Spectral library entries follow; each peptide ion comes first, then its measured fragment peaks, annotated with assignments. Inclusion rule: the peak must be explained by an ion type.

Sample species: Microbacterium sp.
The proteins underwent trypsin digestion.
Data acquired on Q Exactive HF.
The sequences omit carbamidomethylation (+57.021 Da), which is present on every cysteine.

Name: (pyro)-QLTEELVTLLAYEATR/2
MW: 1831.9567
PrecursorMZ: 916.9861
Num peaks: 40
158.093 2 y1-17
175.119 18 y1
197.129 3 a2
203.104 6 int. TE-28
213.087 11 int. TE-18
215.140 2 int. LT
225.124 3 b2
231.098 33 int. TE
241.082 7 int. EE-18
243.134 3 int. EL
259.093 35 int. EE
259.140 3 y2-17
276.169 11 y2
308.161 9 b3-18
326.172 25 b3
342.131 9 int. TEE-18
347.205 16 y3
360.140 41 int. TEE
372.177 9 int. EEL
437.204 30 b4-18
455.214 33 b4
473.227 7 int. LTEE
476.250 15 y4
556.263 3 a5
566.246 16 b5-18
584.257 71 b5
639.310 33 y5
679.328 6 b6-18
697.343 40 b6
710.347 51 y6
796.411 8 b7
823.432 58 y7
879.441 17 b8-18
897.457 7 b8
936.517 25 y8
992.532 11 b9-18
1037.563 100 y9
1136.630 55 y10
1249.715 20 y11
1378.754 7 y12
Estimated probability: 0.99

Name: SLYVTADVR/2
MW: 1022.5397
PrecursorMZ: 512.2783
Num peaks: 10
72.082 7 Imm-V
86.097 37 Imm-L/I
136.076 96 Imm-Y
173.128 100 a2
175.119 14 y1
201.124 36 b2
274.188 75 y2
561.297 54 y5
660.369 26 y6
823.428 40 y7
Estimated probability: 0.99

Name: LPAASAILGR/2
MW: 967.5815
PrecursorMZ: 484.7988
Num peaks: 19
70.066 60 Imm-P
86.097 100 Imm-L/I
141.102 20 int. PA-28
169.097 30 int. PA
175.119 8 y1
183.149 16 a2
211.144 12 b2
232.142 2 y2
240.134 15 int. PAA
282.182 6 b3
327.166 2 int. PAAS
345.225 7 y3
428.258 7 y9^2
458.310 5 y4
529.346 9 y5
616.375 18 y6
687.414 33 y7
758.452 34 y8
855.511 9 y9
Estimated probability: 0.99

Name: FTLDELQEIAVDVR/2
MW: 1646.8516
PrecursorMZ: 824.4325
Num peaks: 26
120.081 39 Imm-F
175.119 34 y1
185.129 5 int. IA
197.129 4 int. TL-18
201.124 4 int. LD-28
215.138 6 int. TL
221.128 24 a2
229.117 7 int. LD
231.113 23 b2-18
243.136 5 int. EL
249.124 23 b2
274.188 100 y2
344.198 7 b3-18
358.162 14 int. LDE
389.216 16 y3
488.281 8 y4
559.321 33 y5
606.276 5 b5
672.407 24 y6
801.448 34 y7
912.482 8 y8-17
929.507 51 y8
1042.591 34 y9
1171.642 24 y10
1286.669 31 y11
1399.750 19 y12
Estimated probability: 0.99

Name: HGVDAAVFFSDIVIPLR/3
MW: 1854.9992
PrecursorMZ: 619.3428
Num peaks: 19
175.119 54 y1
183.151 10 int. IP-28
211.143 14 int. IP
267.150 17 int. FF-28
295.144 17 int. FF
350.134 12 int. FSD
368.230 19 y3-17
385.257 71 y3
498.339 57 y4
523.266 10 a6
551.257 53 b6
597.410 100 y5
650.326 87 b7
710.501 18 y6
797.394 54 b8
825.520 13 y7
912.555 26 y8
1059.633 13 y9
1146.528 15 b11
Estimated probability: 0.99